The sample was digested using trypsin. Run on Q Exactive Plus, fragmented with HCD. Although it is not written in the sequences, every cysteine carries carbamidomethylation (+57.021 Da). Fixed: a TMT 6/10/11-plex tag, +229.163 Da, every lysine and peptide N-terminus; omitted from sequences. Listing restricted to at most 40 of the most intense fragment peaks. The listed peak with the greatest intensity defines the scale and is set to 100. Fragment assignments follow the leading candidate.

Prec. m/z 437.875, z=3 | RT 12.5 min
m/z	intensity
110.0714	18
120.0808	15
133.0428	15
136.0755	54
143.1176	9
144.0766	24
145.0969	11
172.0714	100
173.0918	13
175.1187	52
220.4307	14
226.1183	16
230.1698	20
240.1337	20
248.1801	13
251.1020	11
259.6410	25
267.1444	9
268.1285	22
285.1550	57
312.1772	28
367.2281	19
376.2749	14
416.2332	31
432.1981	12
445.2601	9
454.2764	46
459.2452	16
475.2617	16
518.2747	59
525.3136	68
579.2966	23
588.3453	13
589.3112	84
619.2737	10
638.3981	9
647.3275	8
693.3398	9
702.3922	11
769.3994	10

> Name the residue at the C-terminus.
Arginine, i.e. R.

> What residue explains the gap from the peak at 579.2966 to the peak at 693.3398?
That is a gap of 114.0432, so it matches asparagine (N) (residue mass 114.0429).

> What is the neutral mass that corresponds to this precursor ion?
1310.603 Da, i.e. (m/z − 1.00728) × 3.

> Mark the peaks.
- 110.0714: Imm-H
- 120.0808: Imm-F
- 133.0428: Imm-C(cam)
- 136.0755: Imm-Y
- 175.1187: y(1)
- 230.1698: intact tag
- 312.1772: y(2)
- 416.2332: b(2)
- 432.1981: prec-NH3 3+
- 459.2452: y(3)
- 579.2966: b(3)
- 619.2737: y(4)
- 693.3398: b(4)

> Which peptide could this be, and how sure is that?
EGYNCFHR (99%)

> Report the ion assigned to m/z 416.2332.
The peak at m/z 416.2332 belongs to b(2), i.e. the first 2 residues (EG), charge 1+.